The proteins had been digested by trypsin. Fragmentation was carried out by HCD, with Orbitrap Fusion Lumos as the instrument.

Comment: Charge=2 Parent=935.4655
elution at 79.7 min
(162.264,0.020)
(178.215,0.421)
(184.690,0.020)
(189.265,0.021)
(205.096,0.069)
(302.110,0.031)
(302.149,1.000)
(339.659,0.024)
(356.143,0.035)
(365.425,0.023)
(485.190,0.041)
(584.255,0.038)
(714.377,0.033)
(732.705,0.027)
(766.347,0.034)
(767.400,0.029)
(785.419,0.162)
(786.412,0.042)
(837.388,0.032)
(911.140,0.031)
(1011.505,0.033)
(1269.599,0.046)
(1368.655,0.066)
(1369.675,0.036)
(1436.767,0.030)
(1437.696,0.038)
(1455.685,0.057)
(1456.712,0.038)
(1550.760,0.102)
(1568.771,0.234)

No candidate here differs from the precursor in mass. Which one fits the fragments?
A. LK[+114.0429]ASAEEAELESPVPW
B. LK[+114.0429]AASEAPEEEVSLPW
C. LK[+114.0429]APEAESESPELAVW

B. Matches among the b and y ions: 4 for A, 9 for B and 2 for C.

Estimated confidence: high
Assigned peaks: y1 = 205.10 | y2 = 302.15 | b6 = 714.38 | b7 = 785.42 | b9 = 1011.51 | b11 = 1269.60 | b12 = 1368.66 | b13 = 1455.69 | b14 = 1568.77 | b7-H2O = 767.40 | b13-H2O = 1437.70 | b14-H2O = 1550.76 | internal PEE = 356.14 | internal PEEEV = 584.26